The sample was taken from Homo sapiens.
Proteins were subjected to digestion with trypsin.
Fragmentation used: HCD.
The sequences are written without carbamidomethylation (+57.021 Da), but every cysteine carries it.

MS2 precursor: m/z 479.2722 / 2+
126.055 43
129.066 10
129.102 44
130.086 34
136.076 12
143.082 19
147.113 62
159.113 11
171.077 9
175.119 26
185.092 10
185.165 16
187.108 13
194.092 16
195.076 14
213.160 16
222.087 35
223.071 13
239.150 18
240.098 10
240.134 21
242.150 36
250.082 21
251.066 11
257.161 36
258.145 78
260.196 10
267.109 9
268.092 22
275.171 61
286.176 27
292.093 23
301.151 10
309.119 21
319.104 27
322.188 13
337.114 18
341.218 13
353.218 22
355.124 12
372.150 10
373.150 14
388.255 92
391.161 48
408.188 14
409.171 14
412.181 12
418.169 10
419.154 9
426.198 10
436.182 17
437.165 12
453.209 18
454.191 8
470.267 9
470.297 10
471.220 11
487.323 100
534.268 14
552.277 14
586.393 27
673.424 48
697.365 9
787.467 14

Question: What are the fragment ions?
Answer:
147.113,y(1)
275.171,y(2)
388.255,y(3)
487.323,y(4)
586.393,y(5)
673.424,y(6)
787.467,y(7)
171.077,b(1)
372.150,b(3)
471.220,b(4)
129.102,y(1)-H2O
130.086,y(1)-NH3
257.161,y(2)-H2O
258.145,y(2)-NH3
470.297,y(4)-NH3
267.109,b(2)-H2O
268.092,b(2)-NH3
355.124,b(3)-NH3
453.209,b(4)-H2O
454.191,b(4)-NH3
552.277,b(5)-H2O
143.082,a(1)
470.267,p-H2O++
159.113,int. SV-CO
185.165,int. VL-CO
187.108,int. SV
213.160,int. VL
242.150,int. LQ
286.176,int. SVV
301.151,int. NSV
341.218,int. VLQ

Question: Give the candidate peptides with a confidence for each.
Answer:
1. [Acetyl]-QNSVVLQK (99%)

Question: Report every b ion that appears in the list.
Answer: b1, b3 and b4.

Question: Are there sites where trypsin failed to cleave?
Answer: No missed cleavages.